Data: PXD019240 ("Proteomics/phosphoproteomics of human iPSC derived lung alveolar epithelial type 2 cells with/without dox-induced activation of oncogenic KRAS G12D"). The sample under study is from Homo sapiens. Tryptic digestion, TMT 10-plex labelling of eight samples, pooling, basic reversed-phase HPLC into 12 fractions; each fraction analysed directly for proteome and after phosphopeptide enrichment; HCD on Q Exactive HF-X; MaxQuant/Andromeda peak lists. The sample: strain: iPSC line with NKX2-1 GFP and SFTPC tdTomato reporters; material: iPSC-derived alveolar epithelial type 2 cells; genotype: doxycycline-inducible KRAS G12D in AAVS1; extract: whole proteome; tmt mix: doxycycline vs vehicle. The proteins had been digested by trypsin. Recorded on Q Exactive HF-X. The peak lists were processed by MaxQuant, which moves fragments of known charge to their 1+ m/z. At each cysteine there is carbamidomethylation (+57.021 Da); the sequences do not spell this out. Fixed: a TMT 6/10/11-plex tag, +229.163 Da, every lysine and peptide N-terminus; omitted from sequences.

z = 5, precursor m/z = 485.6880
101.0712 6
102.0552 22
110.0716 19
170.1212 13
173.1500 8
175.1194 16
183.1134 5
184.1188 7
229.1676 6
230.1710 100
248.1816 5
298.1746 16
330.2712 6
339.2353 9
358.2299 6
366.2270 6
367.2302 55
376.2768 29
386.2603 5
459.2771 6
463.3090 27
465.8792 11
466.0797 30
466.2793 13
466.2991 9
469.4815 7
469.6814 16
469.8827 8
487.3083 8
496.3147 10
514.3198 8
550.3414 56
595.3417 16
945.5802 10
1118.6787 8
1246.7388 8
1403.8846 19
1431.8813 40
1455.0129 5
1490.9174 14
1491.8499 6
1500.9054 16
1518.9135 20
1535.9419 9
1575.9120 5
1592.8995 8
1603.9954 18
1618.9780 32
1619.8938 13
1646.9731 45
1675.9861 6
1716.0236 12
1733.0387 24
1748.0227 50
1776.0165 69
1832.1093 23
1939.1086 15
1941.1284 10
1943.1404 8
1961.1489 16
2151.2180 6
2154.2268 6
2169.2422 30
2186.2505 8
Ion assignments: y1+ at 376.2768, y2+ at 463.3090, y3+ at 550.3414, b1+ at 358.2299, b2+ at 459.2771, b4+ at 945.5802, b6+ at 1431.8813, b7+ at 1518.9135, b8+ at 1646.9731, b9+ at 1776.0165, b7-H2O+ at 1500.9054, a6+ at 1403.8846, a7+ at 1490.9174, a8+ at 1618.9780, a9+ at 1748.0227, Imm-Q at 101.0712, Imm-E at 102.0552, whole tag at 230.1710
Proposed peptide: QTEKEKSQEVSSK (99%)
PTMs: only the fixed ones
Monoisotopic mass: 2423.4043 Da
Error: -0.3 ppm
Bond coverage: 10 of 12
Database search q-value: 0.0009
Species: Homo sapiens
Measured neutral mass: 2423.404 Da
Order not fixed by the main ion series: E3-K4, E5-K6